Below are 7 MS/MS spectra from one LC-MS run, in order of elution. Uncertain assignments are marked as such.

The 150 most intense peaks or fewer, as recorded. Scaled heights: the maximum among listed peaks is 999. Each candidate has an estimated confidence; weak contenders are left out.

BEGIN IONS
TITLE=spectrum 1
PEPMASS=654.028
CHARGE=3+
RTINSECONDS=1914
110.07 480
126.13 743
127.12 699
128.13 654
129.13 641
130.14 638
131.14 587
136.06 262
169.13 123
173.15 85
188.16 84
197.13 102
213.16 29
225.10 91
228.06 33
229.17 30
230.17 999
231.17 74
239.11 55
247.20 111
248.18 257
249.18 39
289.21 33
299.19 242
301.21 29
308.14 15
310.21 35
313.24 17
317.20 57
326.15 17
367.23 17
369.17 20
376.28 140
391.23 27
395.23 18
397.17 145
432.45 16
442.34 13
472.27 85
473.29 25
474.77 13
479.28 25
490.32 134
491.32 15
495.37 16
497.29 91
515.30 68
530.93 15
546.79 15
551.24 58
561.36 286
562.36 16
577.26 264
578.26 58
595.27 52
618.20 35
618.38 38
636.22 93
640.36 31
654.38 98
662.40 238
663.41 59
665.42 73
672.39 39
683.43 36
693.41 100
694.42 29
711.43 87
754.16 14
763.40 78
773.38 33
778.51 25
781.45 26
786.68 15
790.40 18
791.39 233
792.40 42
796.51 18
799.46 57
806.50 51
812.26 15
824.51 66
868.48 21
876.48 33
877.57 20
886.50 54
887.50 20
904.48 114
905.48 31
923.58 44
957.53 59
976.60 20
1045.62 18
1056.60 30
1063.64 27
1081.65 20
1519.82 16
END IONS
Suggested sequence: (tmt)-S(ph)PTPVIVASHTANK(tmt) 0.95
Fragment matches: {"376.28": "y1", "490.32": "y2", "561.36": "y3", "662.40": "y4", "799.46": "y5", "886.50": "y6", "957.53": "y7", "1056.60": "y8", "397.17": "b1", "595.27": "b3", "791.39": "b5", "904.48": "b6", "473.29": "y2-NH3", "781.45": "y5-H2O", "391.23": "y5-H2O++", "868.48": "y6-H2O", "497.29": "b3-H3PO4", "577.26": "b3-H2O", "693.41": "b5-H3PO4", "773.38": "b5-H2O", "806.50": "b6-H3PO4", "976.60": "b8-H3PO4", "1063.64": "b9-H3PO4", "369.17": "a1", "763.40": "a5", "876.48": "a6", "169.13": "int PV-CO", "197.13": "int PV", "213.16": "int VI", "225.10": "int SH", "239.11": "int HT", "308.14": "int SHT-H2O", "310.21": "int PVI", "326.15": "int SHT", "395.23": "int PTPV", "110.07": "immonium H", "230.17": "tag ion", "126.13": "tag reporter", "127.12": "tag reporter", "128.13": "tag reporter", "129.13": "tag reporter", "130.14": "tag reporter", "131.14": "tag reporter", "231.17": "tag ion isotope", "491.32": "y2 isotope", "562.36": "y3 isotope", "578.26": "b3-H2O isotope", "663.41": "y4 isotope", "694.42": "b5-H3PO4 isotope", "792.40": "b5 isotope", "887.50": "y6 isotope", "905.48": "b6 isotope"}

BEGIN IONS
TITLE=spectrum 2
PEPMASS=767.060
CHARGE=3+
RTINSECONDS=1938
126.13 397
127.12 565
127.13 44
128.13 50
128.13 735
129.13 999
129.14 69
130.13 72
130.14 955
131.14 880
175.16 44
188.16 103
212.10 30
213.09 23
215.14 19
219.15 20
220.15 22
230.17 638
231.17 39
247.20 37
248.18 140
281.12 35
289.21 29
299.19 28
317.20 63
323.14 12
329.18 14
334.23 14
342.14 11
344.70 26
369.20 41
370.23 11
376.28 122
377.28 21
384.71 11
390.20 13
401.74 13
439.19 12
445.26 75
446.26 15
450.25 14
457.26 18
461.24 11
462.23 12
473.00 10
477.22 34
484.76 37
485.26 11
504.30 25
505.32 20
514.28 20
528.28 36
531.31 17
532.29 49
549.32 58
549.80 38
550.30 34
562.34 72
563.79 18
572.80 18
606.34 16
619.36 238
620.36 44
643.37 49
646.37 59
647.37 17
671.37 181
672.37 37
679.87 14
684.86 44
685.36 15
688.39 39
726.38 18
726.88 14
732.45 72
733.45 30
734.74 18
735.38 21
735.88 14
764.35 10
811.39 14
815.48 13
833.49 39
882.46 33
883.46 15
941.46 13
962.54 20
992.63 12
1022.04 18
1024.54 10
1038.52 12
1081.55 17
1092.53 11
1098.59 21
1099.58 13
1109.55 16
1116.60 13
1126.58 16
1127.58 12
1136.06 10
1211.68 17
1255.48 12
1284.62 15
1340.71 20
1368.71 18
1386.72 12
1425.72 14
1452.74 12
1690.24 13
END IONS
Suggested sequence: (tmt)-SQSRPNS(ph)SALETLGGEK(tmt) 0.90 or (tmt)-SQSRPNSS(ph)ALETLGGEK(tmt) 0.05
The fragments leave the site open.
Fragment matches, taking the likeliest candidate: {"376.28": "y1", "505.32": "y2", "562.34": "y3", "619.36": "y4", "732.45": "y5", "833.49": "y6", "962.54": "y7", "317.20": "b1", "445.26": "b2", "532.29": "b3", "688.39": "b4", "344.70": "b4++", "450.25": "b6++", "815.48": "y6-H2O", "514.28": "b3-H2O", "671.37": "b4-NH3", "384.71": "b5-NH3++", "882.46": "b6-NH3", "484.76": "b7-H3PO4++", "528.28": "b8-H3PO4++", "1126.58": "b9-H3PO4", "563.79": "b9-H3PO4++", "1368.71": "b11-H3PO4", "684.86": "b11-H3PO4++", "735.38": "b12-H3PO4++", "289.21": "a1", "504.30": "a3", "212.10": "int PN", "215.14": "int TL", "329.18": "int TLGG", "230.17": "tag ion", "126.13": "tag reporter", "127.12": "tag reporter", "127.13": "tag reporter", "128.13": "tag reporter", "128.13": "tag reporter", "129.13": "tag reporter", "129.14": "tag reporter", "130.13": "tag reporter", "130.14": "tag reporter", "131.14": "tag reporter", "231.17": "tag ion isotope", "377.28": "y1 isotope", "446.26": "b2 isotope", "485.26": "b7-H3PO4++ isotope", "620.36": "y4 isotope", "672.37": "b4-NH3 isotope", "685.36": "b11-H3PO4++ isotope", "733.45": "y5 isotope", "735.88": "b12-H3PO4++ isotope", "883.46": "b6-NH3 isotope", "1127.58": "b9-H3PO4 isotope"}

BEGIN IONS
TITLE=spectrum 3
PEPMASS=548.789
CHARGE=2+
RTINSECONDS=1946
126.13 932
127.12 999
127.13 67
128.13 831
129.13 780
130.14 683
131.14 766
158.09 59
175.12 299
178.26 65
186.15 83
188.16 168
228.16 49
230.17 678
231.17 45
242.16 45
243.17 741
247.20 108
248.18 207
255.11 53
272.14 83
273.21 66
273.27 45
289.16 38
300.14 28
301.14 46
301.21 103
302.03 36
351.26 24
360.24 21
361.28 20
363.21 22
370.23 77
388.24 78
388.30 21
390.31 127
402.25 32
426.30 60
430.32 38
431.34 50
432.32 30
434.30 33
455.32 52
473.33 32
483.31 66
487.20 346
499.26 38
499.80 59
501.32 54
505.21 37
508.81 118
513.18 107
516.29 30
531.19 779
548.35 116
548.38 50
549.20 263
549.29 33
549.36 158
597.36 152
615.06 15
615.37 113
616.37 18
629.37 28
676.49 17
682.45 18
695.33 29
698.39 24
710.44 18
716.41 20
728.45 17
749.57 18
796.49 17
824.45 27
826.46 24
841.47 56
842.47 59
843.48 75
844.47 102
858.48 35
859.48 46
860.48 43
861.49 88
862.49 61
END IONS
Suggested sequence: (tmt)-AS(ph)LNLNR 0.99
Fragment matches: {"175.12": "y1", "289.16": "y2", "402.25": "y3", "516.29": "y4", "629.37": "y5", "301.21": "b1", "695.33": "b4", "158.09": "y1-NH3", "272.14": "y2-NH3", "499.26": "y4-NH3", "698.39": "y6-H3PO4", "370.23": "b2-H3PO4", "483.31": "b3-H3PO4", "597.36": "b4-H3PO4", "710.44": "b5-H3PO4", "273.21": "a1", "499.80": "precursor-H3PO4++", "230.17": "tag ion", "126.13": "tag reporter", "127.12": "tag reporter", "127.13": "tag reporter", "128.13": "tag reporter", "129.13": "tag reporter", "130.14": "tag reporter", "131.14": "tag reporter", "231.17": "tag ion isotope"}

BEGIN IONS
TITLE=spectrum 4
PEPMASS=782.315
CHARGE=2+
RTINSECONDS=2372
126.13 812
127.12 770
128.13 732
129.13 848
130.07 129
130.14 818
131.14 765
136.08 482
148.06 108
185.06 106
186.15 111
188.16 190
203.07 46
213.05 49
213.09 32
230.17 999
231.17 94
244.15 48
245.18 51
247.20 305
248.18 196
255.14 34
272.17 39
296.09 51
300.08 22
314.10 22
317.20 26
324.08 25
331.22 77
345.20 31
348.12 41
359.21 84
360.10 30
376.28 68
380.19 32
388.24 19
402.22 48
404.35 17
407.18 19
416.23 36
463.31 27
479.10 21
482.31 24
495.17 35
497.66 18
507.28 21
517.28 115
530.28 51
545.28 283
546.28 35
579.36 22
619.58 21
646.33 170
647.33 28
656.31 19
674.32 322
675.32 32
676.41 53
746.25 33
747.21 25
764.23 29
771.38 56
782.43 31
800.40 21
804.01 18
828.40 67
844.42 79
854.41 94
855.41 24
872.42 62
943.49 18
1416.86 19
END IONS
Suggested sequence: (tmt)-EGEEPTVYS(ph)DE 0.95
Fragment matches: {"148.06": "y1", "359.21": "b1", "416.23": "b2", "545.28": "b3", "674.32": "b4", "771.38": "b5", "872.42": "b6", "495.17": "y4-H3PO4", "656.31": "b4-H2O", "854.41": "b6-H2O", "331.22": "a1", "388.24": "a2", "517.28": "a3", "646.33": "a4", "844.42": "a6", "136.08": "immonium Y", "230.17": "tag ion", "126.13": "tag reporter", "127.12": "tag reporter", "128.13": "tag reporter", "129.13": "tag reporter", "130.14": "tag reporter", "131.14": "tag reporter", "231.17": "tag ion isotope", "546.28": "b3 isotope", "647.33": "a4 isotope", "675.32": "b4 isotope", "855.41": "b6-H2O isotope"}

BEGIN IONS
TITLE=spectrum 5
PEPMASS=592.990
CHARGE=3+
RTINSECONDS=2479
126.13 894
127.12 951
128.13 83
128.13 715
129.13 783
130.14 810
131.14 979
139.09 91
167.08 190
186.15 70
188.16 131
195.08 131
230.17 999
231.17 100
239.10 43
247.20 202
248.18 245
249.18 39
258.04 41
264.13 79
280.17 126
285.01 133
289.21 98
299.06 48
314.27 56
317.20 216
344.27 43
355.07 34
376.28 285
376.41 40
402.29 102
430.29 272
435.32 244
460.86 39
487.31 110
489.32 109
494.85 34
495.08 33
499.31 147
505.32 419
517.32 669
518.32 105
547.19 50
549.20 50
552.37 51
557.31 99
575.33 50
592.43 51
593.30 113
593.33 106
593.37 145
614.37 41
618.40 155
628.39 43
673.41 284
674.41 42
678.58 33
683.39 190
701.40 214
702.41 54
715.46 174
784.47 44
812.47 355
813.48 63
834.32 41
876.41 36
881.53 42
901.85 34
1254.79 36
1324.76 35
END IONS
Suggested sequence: (tmt)-SLSPSPPS(ph)PLEK(tmt) 0.98
Fragment matches: {"376.28": "y1", "505.32": "y2", "618.40": "y3", "715.46": "y4", "317.20": "b1", "430.29": "b2", "517.32": "b3", "614.37": "b4", "701.40": "b5", "487.31": "y2-H2O", "784.47": "y5-H3PO4", "881.53": "y6-H3PO4", "499.31": "b3-H2O", "683.39": "b5-H2O", "289.21": "a1", "402.29": "a2", "489.32": "a3", "673.41": "a5", "230.17": "tag ion", "126.13": "tag reporter", "127.12": "tag reporter", "128.13": "tag reporter", "128.13": "tag reporter", "129.13": "tag reporter", "130.14": "tag reporter", "131.14": "tag reporter", "231.17": "tag ion isotope", "518.32": "b3 isotope", "674.41": "a5 isotope", "702.41": "b5 isotope"}

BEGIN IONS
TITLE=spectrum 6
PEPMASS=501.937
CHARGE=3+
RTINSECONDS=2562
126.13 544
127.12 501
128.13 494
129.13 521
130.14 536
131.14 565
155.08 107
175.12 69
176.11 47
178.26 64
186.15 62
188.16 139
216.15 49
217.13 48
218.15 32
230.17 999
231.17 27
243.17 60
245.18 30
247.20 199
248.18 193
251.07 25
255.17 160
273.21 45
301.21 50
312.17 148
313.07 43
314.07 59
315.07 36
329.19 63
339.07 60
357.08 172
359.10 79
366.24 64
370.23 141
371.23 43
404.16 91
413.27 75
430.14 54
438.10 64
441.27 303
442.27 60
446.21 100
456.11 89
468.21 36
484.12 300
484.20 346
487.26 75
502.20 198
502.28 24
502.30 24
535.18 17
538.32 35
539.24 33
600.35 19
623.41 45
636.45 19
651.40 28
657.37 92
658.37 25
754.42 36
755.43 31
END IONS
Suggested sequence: (tmt)-AS(ph)APLPGLSAPGR with an M+1 precursor 0.99
Fragment matches: {"175.12": "y1", "329.19": "y3", "487.26": "y5", "600.35": "y6", "657.37": "y7", "754.42": "y8", "301.21": "b1", "468.21": "b2", "539.24": "b3", "312.17": "y3-NH3", "370.23": "b2-H3PO4", "441.27": "b3-H3PO4", "538.32": "b4-H3PO4", "651.40": "b5-H3PO4", "273.21": "a1", "230.17": "tag ion", "126.13": "tag reporter", "127.12": "tag reporter", "128.13": "tag reporter", "129.13": "tag reporter", "130.14": "tag reporter", "131.14": "tag reporter", "231.17": "tag ion isotope", "371.23": "b2-H3PO4 isotope", "442.27": "b3-H3PO4 isotope", "658.37": "y7 isotope", "755.43": "y8 isotope"}

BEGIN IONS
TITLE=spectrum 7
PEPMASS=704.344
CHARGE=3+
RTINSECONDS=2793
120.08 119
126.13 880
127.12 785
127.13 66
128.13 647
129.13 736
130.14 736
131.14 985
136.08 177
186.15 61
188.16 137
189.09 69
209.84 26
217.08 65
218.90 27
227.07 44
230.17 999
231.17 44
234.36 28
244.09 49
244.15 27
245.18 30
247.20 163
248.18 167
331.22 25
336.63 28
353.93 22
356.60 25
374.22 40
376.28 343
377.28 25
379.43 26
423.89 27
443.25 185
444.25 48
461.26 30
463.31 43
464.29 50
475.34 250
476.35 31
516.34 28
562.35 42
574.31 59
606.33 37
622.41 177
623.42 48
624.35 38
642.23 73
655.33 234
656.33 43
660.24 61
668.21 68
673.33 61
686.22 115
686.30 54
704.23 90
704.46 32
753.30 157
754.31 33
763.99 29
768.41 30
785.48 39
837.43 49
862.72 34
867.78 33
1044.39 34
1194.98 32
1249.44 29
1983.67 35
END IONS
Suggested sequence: (tmt)-SGS(ph)PDLSEDQYFVK(tmt) with an M+1 precursor 0.80 or (tmt)-SGSPDLS(ph)EDQYFVK(tmt) with an M+1 precursor 0.15
The fragments leave the site open.
Fragment matches, taking the likeliest candidate: {"376.28": "y1", "475.34": "y2", "622.41": "y3", "785.48": "y4", "374.22": "b2", "753.30": "b5", "443.25": "b3-H3PO4", "655.33": "b5-H3PO4", "768.41": "b6-H3PO4", "120.08": "immonium F", "136.08": "immonium Y", "230.17": "tag ion", "126.13": "tag reporter", "127.12": "tag reporter", "127.13": "tag reporter", "128.13": "tag reporter", "129.13": "tag reporter", "130.14": "tag reporter", "131.14": "tag reporter", "231.17": "tag ion isotope", "377.28": "y1 isotope", "444.25": "b3-H3PO4 isotope", "476.35": "y2 isotope", "623.42": "y3 isotope", "656.33": "b5-H3PO4 isotope", "754.31": "b5 isotope"}

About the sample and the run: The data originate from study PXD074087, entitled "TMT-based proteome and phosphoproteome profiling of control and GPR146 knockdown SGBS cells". Source organism: Homo sapiens. Conditions of this sample: strain: SGBS; material: preadipocyte cells; extract: TiO2-enriched phosphopeptides; multiplexed conditions: control and GPR146 knockdown, 3 replicates each. Cleaved with trypsin. Data were collected with HCD fragmentation on Orbitrap Fusion Lumos.